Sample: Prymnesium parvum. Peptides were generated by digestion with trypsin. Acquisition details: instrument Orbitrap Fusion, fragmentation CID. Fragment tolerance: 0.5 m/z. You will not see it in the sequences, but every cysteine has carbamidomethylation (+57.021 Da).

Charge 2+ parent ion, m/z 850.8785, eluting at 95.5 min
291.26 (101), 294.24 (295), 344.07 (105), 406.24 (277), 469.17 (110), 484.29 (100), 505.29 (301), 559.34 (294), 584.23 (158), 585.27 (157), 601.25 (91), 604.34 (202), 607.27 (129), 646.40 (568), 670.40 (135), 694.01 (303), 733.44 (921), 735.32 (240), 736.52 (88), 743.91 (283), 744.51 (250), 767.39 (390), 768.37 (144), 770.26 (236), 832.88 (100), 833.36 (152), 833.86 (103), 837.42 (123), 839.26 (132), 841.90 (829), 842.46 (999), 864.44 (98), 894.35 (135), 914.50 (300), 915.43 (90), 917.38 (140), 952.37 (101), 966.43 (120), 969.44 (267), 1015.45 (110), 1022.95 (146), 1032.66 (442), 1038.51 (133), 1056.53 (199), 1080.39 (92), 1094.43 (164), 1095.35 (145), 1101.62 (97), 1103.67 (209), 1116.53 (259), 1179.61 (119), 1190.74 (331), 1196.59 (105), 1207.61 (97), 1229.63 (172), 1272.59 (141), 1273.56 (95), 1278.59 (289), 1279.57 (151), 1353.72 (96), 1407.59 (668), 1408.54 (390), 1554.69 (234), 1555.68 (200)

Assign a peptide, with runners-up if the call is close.
QGDQGDWFYVVDSGK - very strong, 99%

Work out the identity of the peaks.
291.26 is y3 +SGK; 406.24 is y4 +D; 505.29 is y5 +V; 604.34 is y6 +V; 767.39 is y7 +Y; 914.50 is y8 +F; 1272.59 is y11 +GDW; 601.25 is b6; 1196.59 is b10; 1554.69 is b14; 469.17 is b5-NH3; 584.23 is b6-NH3; 770.26 is b7-NH3; 917.38 is b8-NH3; 1080.39 is b9-NH3; 1278.59 is b11-NH3; 841.90 is p-H2O++; 768.37 is y7 13C; 915.43 is y8 13C; 1273.56 is y11 13C; 1279.57 is b11-NH3 13C

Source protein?
protein-serine/threonine phosphatase (AB1Y20_009579, A0AB34K651), residues 521 to 535.